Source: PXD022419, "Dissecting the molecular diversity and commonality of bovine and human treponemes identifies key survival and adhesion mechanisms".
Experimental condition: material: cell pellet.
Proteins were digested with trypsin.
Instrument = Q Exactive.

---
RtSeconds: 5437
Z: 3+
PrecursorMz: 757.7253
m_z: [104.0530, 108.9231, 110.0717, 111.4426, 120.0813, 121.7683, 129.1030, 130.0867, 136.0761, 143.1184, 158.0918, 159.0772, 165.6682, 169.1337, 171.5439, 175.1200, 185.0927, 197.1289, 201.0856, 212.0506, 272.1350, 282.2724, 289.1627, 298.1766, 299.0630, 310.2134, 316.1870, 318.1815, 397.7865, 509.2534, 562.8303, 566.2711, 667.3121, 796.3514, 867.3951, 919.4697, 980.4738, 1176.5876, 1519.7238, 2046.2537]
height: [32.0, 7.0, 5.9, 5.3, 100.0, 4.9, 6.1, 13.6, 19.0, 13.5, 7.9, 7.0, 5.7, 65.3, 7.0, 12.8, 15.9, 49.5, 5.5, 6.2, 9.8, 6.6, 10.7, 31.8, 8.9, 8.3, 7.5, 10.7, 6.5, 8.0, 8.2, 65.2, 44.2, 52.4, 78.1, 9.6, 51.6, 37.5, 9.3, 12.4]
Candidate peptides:
#1 TTLMSILFGMPVIAETGGYGGR (confidence 0.90)
Modified residues: none | Chemical formula: C101H163N25O30S2 | Monoisotopic mass: 2270.1439 Da | Mass error: +4.5 ppm | Measured neutral mass: 2270.154 Da
Peak assignments:
  104.0530 imm. M
  120.0813 imm. F
  136.0761 imm. Y
  158.0918 y1-17
  159.0772 TG internal
  169.1337 PV-28 internal
  175.1200 y1
  185.0927 b2-18
  197.1289 PV internal
  201.0856 AE internal
  272.1350 y3-17
  289.1627 y3
  298.1766 b3-18
  310.2134 PVI internal
  316.1870 b3
  318.1815 LFG internal
  509.2534 y5
  566.2711 y6
  667.3121 y7
  796.3514 y8
  867.3951 y9
  980.4738 y10
  1176.5876 y12